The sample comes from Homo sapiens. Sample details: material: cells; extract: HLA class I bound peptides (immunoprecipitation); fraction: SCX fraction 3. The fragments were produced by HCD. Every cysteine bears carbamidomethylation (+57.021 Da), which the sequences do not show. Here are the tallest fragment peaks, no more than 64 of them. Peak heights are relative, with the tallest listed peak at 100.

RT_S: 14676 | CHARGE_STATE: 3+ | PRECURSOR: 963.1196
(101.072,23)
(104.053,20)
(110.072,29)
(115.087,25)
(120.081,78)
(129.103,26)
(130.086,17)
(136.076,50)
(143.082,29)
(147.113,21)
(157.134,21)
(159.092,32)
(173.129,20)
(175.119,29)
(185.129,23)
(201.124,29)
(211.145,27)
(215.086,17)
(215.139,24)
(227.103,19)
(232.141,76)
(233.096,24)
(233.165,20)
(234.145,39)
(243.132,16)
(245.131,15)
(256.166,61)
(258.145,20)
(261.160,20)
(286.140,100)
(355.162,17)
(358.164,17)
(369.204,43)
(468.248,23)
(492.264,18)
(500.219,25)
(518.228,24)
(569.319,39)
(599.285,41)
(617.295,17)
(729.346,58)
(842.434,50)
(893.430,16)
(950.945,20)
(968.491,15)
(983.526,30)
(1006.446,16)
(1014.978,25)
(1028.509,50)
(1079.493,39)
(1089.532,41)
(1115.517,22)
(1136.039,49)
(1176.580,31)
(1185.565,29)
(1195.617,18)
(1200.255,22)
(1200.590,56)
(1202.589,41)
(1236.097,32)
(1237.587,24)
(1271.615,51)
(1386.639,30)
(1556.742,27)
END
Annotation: y1 (175.119), y2 (232.141), y3 (369.204), y5 (569.319), y6 (729.346), y7 (842.434), y8 (1028.509), y10 (1271.615), y11 (1386.639), y13 (1556.742), y15^2+ (893.430), y16^2+ (950.945), y17^2+ (1014.978), y18^2+ (1079.493), y19^2+ (1136.039), y20^2+ (1185.565), y21^2+ (1236.097), b3 (286.140), b5 (518.228), b6 (617.295), y17-NH3^2+ (1006.446), y20-H2O^2+ (1176.580), b5-H2O (500.219), b6-H2O (599.285), a3 (258.145), internal-TV-CO (173.129), internal-TV (201.124), internal-MT-H2O (215.086), internal-LE-CO (215.139), internal-MT (233.096), internal-LE (243.132), internal-IM (245.131), Imm-Q (101.072), Imm-M (104.053), Imm-H (110.072), Imm-W (159.092)
Assignment: GDIMTVLEQDTQGLDGWWLCSLHGR
How sure: 0.99
Molecular formula: C125H191N35O40S2
Theoretical neutral mass: 2886.3429 Da
Mass error: -2.1 ppm
Matched intensity: 59%
Backbone bonds with an ion: 18 of 24
Neutral mass: 2886.337 Da